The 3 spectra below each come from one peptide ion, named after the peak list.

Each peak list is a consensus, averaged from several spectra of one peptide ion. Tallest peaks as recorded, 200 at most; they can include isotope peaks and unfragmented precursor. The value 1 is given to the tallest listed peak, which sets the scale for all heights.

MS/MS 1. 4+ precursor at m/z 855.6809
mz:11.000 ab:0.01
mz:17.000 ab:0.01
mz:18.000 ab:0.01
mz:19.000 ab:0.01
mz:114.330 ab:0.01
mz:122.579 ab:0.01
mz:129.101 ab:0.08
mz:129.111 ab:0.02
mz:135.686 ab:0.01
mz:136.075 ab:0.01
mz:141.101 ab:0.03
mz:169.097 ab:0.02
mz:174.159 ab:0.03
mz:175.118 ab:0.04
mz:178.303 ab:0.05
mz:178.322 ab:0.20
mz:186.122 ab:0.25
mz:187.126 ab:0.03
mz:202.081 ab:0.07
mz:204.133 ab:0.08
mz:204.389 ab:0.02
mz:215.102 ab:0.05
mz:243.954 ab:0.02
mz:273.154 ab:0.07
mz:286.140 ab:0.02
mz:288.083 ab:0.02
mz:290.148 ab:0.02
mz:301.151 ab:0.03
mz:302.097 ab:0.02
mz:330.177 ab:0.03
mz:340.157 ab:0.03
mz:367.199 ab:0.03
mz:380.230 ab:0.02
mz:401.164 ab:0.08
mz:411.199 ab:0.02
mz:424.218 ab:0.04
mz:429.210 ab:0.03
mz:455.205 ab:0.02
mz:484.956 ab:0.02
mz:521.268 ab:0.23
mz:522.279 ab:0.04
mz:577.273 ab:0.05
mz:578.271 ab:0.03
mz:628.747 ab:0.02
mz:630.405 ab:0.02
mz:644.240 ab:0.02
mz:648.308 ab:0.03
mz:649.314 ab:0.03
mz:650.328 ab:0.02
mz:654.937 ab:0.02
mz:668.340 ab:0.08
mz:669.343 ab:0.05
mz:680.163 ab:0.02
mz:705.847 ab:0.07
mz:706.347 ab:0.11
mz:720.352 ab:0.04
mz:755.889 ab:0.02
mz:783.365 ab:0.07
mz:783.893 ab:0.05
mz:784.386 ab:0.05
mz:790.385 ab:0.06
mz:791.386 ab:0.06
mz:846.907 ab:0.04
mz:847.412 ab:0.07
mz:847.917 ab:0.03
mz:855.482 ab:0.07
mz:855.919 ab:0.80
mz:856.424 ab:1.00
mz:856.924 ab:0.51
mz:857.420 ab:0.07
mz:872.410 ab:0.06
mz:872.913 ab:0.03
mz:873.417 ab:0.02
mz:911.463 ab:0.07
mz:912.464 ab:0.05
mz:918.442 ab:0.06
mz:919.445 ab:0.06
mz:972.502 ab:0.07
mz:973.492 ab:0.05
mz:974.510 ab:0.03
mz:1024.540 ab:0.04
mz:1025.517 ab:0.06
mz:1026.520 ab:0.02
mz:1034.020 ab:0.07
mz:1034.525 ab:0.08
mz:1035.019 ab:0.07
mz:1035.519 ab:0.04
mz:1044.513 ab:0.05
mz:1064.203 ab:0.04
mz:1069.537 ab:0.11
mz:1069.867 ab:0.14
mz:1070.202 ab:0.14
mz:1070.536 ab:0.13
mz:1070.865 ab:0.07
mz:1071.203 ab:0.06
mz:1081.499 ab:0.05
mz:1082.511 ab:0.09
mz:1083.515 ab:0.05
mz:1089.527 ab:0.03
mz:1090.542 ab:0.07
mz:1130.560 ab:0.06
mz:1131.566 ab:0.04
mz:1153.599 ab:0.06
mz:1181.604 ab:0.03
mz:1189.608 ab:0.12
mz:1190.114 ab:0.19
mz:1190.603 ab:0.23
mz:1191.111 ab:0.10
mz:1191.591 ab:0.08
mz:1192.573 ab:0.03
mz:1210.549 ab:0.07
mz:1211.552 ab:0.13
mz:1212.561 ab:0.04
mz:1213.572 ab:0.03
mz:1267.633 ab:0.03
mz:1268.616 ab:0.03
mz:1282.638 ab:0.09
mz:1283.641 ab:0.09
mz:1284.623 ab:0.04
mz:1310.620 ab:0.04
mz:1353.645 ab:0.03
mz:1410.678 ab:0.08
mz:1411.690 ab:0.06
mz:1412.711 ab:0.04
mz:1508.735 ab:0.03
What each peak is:
ion	m/z
y2	204.133
y3	367.199
y4	424.218
y5	521.268
y6	668.340
y7	783.365
y8	911.463
y9	1024.540
y10	1153.599
y11	1282.638
y12	1353.645
y13	1410.678
y13(2+)	705.847
y15(2+)	783.893
y24(2+)	1284.623
b11	1082.511
b21(2+)	1034.020
b22(2+)	1069.537
y1-H2O	129.101
y2-H2O	186.122
y17-NH3(2+)	847.412
b14-NH3	1508.735
b15-NH3(2+)	790.385
b16-NH3(2+)	846.907
b18-H2O(2+)	918.442
b21-NH3(2+)	1025.517
int. SGG	202.081
int. GN[+0.9840]N[+0.9840]	288.083
int. SGGV	301.151
immonium R	129.111
immonium Y	136.075
y2-H2O+i	187.126
y5+i	522.279
y6+i	669.343
y13(2+)+i	706.347
y15(2+)+i	784.386
y17-NH3(2+)+i	847.917
y8+i	912.464
b21(2+)+i	1034.525
b21(2+)+2i	1035.019
b21(2+)+3i	1035.519
b11+i	1083.515
y11+i	1283.641
y13+i	1411.690
y13+2i	1412.711
Call: HLGAVVAFGN[+0.9840]N[+0.9840]TWRALSGGVGAEELKDFPGYGK
Reliability: 0.90
Cleavages seen: 15 of 32

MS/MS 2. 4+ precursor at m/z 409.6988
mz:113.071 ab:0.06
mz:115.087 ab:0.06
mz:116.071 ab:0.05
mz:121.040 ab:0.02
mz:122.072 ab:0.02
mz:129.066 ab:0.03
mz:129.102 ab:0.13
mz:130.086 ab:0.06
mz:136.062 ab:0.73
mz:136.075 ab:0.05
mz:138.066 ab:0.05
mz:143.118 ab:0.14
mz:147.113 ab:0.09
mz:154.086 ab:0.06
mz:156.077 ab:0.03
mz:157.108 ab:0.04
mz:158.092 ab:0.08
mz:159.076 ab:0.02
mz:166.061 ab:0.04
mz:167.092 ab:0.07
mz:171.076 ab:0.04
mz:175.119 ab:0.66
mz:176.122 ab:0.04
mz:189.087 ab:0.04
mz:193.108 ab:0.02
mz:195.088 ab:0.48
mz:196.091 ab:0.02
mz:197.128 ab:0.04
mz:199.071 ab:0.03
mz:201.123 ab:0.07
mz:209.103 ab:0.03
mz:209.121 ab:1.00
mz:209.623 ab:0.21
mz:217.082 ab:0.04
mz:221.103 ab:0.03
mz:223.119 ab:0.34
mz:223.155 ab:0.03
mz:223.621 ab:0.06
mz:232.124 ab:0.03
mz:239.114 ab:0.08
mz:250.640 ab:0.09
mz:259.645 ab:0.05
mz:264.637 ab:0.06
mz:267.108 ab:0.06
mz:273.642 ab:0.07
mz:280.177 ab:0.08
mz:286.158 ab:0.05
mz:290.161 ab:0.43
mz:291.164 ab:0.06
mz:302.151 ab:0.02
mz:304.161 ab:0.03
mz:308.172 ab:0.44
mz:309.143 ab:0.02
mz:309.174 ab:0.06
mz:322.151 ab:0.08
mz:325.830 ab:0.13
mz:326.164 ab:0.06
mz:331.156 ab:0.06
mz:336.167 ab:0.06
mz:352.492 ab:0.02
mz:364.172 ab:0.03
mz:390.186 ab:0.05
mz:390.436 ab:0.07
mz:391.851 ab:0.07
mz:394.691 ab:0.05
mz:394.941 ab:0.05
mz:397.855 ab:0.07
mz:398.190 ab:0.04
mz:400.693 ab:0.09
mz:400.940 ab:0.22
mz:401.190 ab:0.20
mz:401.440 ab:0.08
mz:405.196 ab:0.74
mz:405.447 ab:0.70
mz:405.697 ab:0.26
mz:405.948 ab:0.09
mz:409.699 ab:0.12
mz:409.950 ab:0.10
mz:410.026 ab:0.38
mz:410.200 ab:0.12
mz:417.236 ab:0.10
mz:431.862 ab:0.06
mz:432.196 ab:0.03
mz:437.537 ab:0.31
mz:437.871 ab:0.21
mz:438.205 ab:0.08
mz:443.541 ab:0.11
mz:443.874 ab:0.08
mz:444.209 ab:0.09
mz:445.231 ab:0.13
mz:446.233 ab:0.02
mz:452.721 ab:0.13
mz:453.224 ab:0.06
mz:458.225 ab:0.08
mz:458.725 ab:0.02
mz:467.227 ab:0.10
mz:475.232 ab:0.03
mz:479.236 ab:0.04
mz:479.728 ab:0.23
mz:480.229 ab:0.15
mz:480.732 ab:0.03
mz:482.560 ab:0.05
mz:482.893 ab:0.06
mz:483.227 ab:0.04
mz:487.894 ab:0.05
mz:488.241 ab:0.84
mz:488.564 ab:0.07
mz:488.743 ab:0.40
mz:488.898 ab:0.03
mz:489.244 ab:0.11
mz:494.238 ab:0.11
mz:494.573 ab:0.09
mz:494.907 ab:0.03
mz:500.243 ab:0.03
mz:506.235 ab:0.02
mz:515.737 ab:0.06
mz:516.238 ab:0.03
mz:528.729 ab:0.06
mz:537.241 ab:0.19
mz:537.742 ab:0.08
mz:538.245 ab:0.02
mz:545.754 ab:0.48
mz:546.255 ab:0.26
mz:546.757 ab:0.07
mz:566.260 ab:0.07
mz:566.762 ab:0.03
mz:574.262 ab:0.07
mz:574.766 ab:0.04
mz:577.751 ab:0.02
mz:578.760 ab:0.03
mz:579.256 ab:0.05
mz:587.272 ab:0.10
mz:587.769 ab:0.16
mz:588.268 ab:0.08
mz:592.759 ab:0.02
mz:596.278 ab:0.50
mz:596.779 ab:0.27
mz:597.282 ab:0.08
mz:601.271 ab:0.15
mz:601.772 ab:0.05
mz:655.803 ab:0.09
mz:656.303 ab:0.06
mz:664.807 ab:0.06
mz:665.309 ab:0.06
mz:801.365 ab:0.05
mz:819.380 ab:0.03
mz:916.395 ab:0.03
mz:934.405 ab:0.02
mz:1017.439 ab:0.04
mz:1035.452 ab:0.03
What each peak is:
ion	m/z
y7(2+)	452.721
y7(3+)	302.151
y8(2+)	488.241
y8(3+)	325.830
y9(2+)	545.754
y9(3+)	364.172
y10(2+)	596.278
y10(3+)	397.855
y11(2+)	664.807
y11(3+)	443.541
y13(3+)	500.243
b2	195.088
b3	308.172
b4	445.231
b4(2+)	223.119
b5(2+)	273.642
b6(2+)	331.156
b6(3+)	221.103
b8	819.380
y4-H2O	506.235
y6-NH3(2+)	400.693
y7-NH3(2+)	444.209
y8-H2O(2+)	479.236
y8-NH3(2+)	479.728
y9-NH3(2+)	537.241
y10-H2O(2+)	587.272
y10-NH3(2+)	587.769
y11-H2O(2+)	655.803
b3-H2O	290.161
b5-H2O(2+)	264.637
b6-H2O(2+)	322.151
b8-H2O	801.365
a2	167.092
a3	280.177
a4	417.236
precursor-H2O(4+)	405.196
precursor-NH3(4+)	405.447
precursor(4+)	409.699
int. AS	159.076
int. TD-CO	189.087
int. TD-H2O	199.071
int. TD	217.082
int. HT	239.114
int. LHTD	467.227
immonium Y	136.075
b2+i	196.091
b4(2+)+i	223.621
b3-H2O+i	291.164
b3+i	309.174
y8(3+)+i	326.164
y10(3+)+i	398.190
precursor-NH3(4+)+i	405.697
precursor-NH3(4+)+2i	405.948
precursor(4+)+i	409.950
precursor(4+)+2i	410.200
y11(3+)+i	443.874
b4+i	446.233
y7(2+)+i	453.224
y8-NH3(2+)+i	480.229
y8-NH3(2+)+2i	480.732
y8(2+)+i	488.743
y8(2+)+2i	489.244
y9-NH3(2+)+i	537.742
y9-NH3(2+)+2i	538.245
y9(2+)+i	546.255
y9(2+)+2i	546.757
y10-NH3(2+)+i	588.268
y10(2+)+i	596.779
y10(2+)+2i	597.282
y11-H2O(2+)+i	656.303
y11(2+)+i	665.309
Call: HGLHTDASHRYERG
Reliability: 0.99
Cleavages seen: 8 of 13

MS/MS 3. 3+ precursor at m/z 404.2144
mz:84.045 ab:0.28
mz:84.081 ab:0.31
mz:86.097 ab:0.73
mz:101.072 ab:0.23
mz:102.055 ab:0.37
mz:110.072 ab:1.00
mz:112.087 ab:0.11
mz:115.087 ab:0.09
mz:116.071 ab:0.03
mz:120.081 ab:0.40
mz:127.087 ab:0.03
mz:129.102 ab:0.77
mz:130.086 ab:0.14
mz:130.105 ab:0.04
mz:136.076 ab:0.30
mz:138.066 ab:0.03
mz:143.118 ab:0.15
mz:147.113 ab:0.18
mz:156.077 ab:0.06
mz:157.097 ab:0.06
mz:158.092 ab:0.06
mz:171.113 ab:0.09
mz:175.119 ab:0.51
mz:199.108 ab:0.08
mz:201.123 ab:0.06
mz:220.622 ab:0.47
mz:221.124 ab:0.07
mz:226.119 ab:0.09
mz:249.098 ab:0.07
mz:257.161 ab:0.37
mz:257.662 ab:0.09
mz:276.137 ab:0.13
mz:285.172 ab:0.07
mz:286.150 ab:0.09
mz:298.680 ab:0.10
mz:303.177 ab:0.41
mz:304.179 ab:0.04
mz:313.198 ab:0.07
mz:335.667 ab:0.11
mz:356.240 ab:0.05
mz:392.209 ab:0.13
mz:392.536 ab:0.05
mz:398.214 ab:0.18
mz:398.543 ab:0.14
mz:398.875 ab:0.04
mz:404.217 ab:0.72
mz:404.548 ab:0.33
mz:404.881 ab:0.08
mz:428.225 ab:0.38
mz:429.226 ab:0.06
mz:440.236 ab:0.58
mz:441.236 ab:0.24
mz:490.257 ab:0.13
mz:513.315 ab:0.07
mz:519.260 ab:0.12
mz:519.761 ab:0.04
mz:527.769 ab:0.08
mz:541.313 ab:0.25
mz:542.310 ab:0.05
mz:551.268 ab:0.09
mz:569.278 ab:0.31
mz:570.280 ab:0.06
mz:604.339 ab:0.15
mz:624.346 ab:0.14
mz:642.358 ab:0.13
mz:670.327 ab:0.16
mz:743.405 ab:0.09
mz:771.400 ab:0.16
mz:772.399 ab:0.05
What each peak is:
ion	m/z
y1	175.119
y2	303.177
y3	440.236
y3(2+)	220.622
y4	569.278
y5	670.327
y5(2+)	335.667
y6(2+)	392.209
y8(2+)	527.769
b2	157.097
b3	313.198
b4	428.225
b5	541.313
b6	642.358
b7	771.400
y1-NH3	158.092
y2-H2O	285.172
y2-NH3	286.150
y4-H2O	551.268
y4-H2O(2+)	276.137
y8-NH3(2+)	519.260
b6-H2O	624.346
a2	129.102
a5	513.315
a7	743.405
precursor-H2O(3+)	398.214
precursor(3+)	404.217
immonium E-H2O	84.045
immonium L/I	86.097
immonium Q	101.072
immonium E	102.055
immonium H	110.072
immonium R-NH3	112.087
a2+i	130.105
y3(2+)+i	221.124
y2+i	304.179
precursor-H2O(3+)+i	398.543
precursor-H2O(3+)+2i	398.875
precursor(3+)+i	404.548
precursor(3+)+2i	404.881
b4+i	429.226
y3+i	441.236
y8-NH3(2+)+i	519.761
b5+i	542.310
y4+i	570.280
b7+i	772.399
Call: GVRDLTEHQR
Reliability: 0.99
Cleavages seen: 8 of 9

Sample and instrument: The sample originates from Escherichia coli. These are HCD spectra.